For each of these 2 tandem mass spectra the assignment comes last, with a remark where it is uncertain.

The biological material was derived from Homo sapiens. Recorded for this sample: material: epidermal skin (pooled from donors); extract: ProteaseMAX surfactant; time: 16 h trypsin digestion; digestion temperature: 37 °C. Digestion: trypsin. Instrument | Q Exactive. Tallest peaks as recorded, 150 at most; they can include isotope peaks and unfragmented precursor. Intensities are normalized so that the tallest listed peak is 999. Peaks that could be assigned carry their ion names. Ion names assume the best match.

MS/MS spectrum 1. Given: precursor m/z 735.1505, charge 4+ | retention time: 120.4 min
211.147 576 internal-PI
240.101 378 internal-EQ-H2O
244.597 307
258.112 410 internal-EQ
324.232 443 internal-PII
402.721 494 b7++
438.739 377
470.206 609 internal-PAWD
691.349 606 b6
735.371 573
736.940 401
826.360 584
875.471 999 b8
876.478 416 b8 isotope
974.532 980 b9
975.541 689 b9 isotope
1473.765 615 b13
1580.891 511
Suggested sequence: HVPEEVLAVLEQEPIILPAWDPMGALA
Confidence in the match: 60%
Neutral mass: 2936.573 Da

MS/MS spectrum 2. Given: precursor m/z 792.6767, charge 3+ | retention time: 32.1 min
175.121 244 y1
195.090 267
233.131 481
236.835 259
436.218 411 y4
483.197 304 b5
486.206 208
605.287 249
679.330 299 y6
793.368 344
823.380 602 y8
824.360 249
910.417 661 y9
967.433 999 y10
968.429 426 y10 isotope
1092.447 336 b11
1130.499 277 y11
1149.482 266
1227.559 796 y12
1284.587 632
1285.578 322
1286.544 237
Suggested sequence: H[Carbamidomethyl]GSGSGQSSSYGPYGSGSGWSSSR
Confidence in the match: 15%
Also possible: [Carbamidomethyl]-HGSGSGQSSSYGPYGSGSGWSSSR (10%)
The fragments leave the site open.
Neutral mass: 2375.008 Da